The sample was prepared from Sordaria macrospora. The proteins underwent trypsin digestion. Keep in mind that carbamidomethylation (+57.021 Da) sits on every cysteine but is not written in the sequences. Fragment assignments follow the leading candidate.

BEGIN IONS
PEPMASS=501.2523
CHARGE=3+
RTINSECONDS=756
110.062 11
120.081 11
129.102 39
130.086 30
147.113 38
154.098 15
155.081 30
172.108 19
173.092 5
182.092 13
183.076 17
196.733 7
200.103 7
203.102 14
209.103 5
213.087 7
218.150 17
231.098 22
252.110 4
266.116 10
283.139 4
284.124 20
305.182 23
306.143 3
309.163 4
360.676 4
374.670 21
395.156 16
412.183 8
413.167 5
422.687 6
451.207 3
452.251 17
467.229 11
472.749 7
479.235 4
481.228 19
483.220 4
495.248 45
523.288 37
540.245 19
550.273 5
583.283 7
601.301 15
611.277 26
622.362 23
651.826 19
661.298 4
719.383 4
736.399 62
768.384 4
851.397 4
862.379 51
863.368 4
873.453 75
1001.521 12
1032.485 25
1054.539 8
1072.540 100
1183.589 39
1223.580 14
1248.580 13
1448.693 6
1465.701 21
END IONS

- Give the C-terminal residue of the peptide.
  K, that is, lysine.

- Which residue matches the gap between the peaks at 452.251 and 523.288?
  The spacing comes out at 71.037. That corresponds to alanine (A), residue mass 71.037.

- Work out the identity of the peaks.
  147.113 (y1), 218.150 (y2), 305.182 (y3), 452.251 (y4), 523.288 (y5), 622.362 (y6), 736.399 (y7), 873.453 (y8), 472.749 (y9++), 1001.521 (y10), 601.301 (y12++), 651.826 (y13++), 200.103 (b2), 129.102 (y1-H2O), 130.086 (y1-NH3), 1054.539 (y11-H2O), 1183.589 (y12-H2O), 182.092 (b2-H2O), 183.076 (b2-NH3), 283.139 (b3-H2O), 284.124 (b3-NH3), 412.183 (b4-H2O), 413.167 (b4-NH3), 483.220 (b5-H2O), 540.245 (b6-H2O), 611.277 (b7-H2O), 374.670 (b8-H2O++), 862.379 (b9-H2O), 863.368 (b9-NH3), 481.228 (b10-H2O++), 1032.485 (b11-H2O), 172.108 (a2), 495.248 (precursor-H2O+++), 155.081 (int AT-H2O), 173.092 (int AT), 203.102 (int TE-CO), 209.103 (int AH), 213.087 (int TE-H2O), 231.098 (int TE), 252.110 (int HN), 306.143 (int AFS), 120.081 (imm. F)

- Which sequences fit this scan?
  QATEAGAHNVAFSAK
Match confidence: 99%

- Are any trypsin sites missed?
  None present.

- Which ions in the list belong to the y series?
  y1, y2, y3, y4, y5, y6, y7, y8, y9, y10, y12 and y13.

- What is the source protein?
  Coatomer subunit beta' (SMACR_03013, A0A8S8ZFS9), residues 720 to 734.

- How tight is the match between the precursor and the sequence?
  A theoretical m/z of 501.2513 puts the error at +2.0 ppm.